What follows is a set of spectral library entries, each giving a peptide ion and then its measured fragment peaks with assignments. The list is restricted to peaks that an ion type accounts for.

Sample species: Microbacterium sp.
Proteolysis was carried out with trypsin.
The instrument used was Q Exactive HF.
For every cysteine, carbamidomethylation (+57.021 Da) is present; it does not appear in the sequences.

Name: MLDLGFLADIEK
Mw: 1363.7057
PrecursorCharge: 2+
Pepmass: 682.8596
moz: [104.053, 120.081, 129.102, 130.086, 147.113, 157.134, 185.129, 201.124, 205.098, 217.137, 229.118, 245.132, 258.146, 261.159, 276.156, 286.139, 300.156, 318.181, 342.202, 360.158, 389.240, 433.208, 447.226, 504.262, 575.301, 688.385, 892.476, 1005.560, 1120.588, 1233.670]
ab: [475, 92, 43, 18, 81, 19, 19, 109, 18, 999, 104, 251, 74, 19, 69, 74, 62, 58, 13, 478, 96, 27, 20, 121, 160, 105, 333, 125, 313, 51]
annotation: ["immonium M", "immonium F", "y1-H2O", "y1-NH3", "y1", "internal LA-CO", "internal LA", "internal LD-CO", "internal GF", "a2", "internal LD", "b2", "y2-H2O", "internal FL", "y2", "internal DLG", "internal LAD", "internal LGF", "internal LDL", "b3", "y3", "internal DLGF", "internal FLAD", "y4", "y5", "y6", "y8", "y9", "y10", "y11"]
Probability correct: 0.99

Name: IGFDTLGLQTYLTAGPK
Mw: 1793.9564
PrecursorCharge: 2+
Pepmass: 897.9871
moz: [143.118, 171.113, 177.103, 187.144, 197.128, 205.097, 215.139, 217.081, 244.166, 263.103, 272.159, 301.187, 318.182, 320.124, 346.140, 364.150, 372.224, 387.189, 421.171, 433.208, 473.273, 506.262, 516.245, 534.256, 586.356, 619.346, 629.329, 647.339, 676.366, 686.357, 704.362, 749.420, 850.468, 960.515, 961.503, 978.526, 1091.611, 1130.629, 1131.605, 1148.632, 1261.716, 1362.768, 1477.795]
ab: [39, 117, 58, 75, 46, 90, 85, 58, 79, 79, 37, 174, 40, 92, 55, 58, 142, 73, 110, 161, 200, 74, 163, 129, 111, 33, 51, 38, 32, 42, 41, 135, 264, 36, 99, 366, 219, 54, 41, 999, 282, 132, 91]
annotation: ["a2", "b2", "internal GF-CO", "internal TL-CO", "internal TL-H2O", "internal GF", "internal TL", "internal DT", "y2", "internal FD", "internal TLG", "y3", "b3", "internal GFD", "internal FDT-H2O", "internal FDT", "y4", "internal DTLG", "internal GFDT", "b4", "y5", "a5", "b5-H2O", "b5", "y6", "a6", "b6-H2O", "b6", "a7", "b7-H2O", "b7", "y7", "y8", "y9-H2O", "y9-NH3", "y9", "y10", "y11-H2O", "y11-NH3", "y11", "y12", "y13", "y14"]
Probability correct: 0.99

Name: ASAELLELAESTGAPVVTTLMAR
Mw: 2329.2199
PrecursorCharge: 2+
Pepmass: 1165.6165
moz: [175.119, 246.155, 288.120, 314.171, 359.158, 472.242, 714.358, 987.560, 1058.592, 1115.619, 1216.674, 1303.703, 1432.739, 1433.750, 1503.779]
ab: [205, 538, 199, 261, 244, 244, 176, 999, 255, 843, 540, 275, 560, 879, 522]
annotation: ["y1", "y2", "internal SAE", "internal AEL", "b4", "b5", "b7", "y9", "y10", "y11", "y12", "y13", "y14", "y14 isotope", "y15"]
Probability correct: 0.99